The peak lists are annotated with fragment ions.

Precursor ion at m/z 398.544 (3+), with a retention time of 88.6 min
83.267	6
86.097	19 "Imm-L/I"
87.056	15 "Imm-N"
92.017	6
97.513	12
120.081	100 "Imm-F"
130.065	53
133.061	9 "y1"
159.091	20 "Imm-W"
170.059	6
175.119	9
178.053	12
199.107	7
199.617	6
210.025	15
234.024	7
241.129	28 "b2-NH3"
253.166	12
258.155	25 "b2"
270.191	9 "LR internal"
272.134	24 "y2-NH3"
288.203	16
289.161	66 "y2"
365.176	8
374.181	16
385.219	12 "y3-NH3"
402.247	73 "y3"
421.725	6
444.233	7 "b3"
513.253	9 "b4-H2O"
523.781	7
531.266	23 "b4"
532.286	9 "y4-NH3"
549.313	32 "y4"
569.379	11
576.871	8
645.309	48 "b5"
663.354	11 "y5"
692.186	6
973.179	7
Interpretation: TRWSNFLRN (99%)
Modified residues: none
Matched intensity: 70%
Bonds covered: 7 of 8
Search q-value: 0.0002
Organism: Trypanosoma cruzi
Observed mass: 1192.610 Da
Order not fixed by the main ion series: T1-R2

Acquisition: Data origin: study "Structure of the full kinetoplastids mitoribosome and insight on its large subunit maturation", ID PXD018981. Species in the dataset: Leishmania tarentolae and Trypanosoma cruzi cruzi. enzyme=trypsin. Which instrument? Q Exactive.